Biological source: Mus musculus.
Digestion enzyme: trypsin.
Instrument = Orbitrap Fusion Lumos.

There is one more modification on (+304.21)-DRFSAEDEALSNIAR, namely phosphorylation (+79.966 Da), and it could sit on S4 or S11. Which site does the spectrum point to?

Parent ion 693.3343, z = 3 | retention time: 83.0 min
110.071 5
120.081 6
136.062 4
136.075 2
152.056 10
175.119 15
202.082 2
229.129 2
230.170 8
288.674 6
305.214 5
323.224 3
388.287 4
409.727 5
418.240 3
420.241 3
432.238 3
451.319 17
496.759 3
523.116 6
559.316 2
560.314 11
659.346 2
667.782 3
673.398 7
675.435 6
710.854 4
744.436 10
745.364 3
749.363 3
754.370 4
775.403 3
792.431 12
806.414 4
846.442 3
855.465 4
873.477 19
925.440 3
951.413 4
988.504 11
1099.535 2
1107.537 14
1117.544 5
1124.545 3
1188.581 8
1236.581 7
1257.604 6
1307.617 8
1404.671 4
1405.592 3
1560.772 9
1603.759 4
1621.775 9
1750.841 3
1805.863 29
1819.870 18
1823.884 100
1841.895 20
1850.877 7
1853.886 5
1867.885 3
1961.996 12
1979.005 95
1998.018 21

The site is S4, and the peptide is written (+304.21)-DRFS(+79.97)AEDEALSNIAR. Judged by y5 at 560.314, y8 at 873.477 and y9 at 988.504, the fit is to S4 and not to S11.

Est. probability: 0.99
Ion assignments: 175.119 = y1 | 560.314 = y5 | 673.398 = y6 | 744.436 = y7 | 873.477 = y8 | 988.504 = y9 | 1117.544 = y10 | 1188.581 = y11 | 420.241 = b1 | 288.674 = b2(2+) | 667.782 = b8(2+) | 1405.592 = b9 | 229.129 = y2-17 | 855.465 = y8-18 | 1099.535 = y10-18 | 1257.604 = y12-98 | 1404.671 = y13-98 | 1560.772 = y14-98 | 559.316 = b2-17 | 792.431 = b4-98 | 432.238 = b5-98(2+) | 496.759 = b6-98(2+) | 1107.537 = b7-98 | 1236.581 = b8-98 | 1307.617 = b9-98 | 710.854 = b10-98(2+) | 754.370 = b11-98(2+) | 1621.775 = b12-98 | 120.081 = imm F | 305.214 = tag ion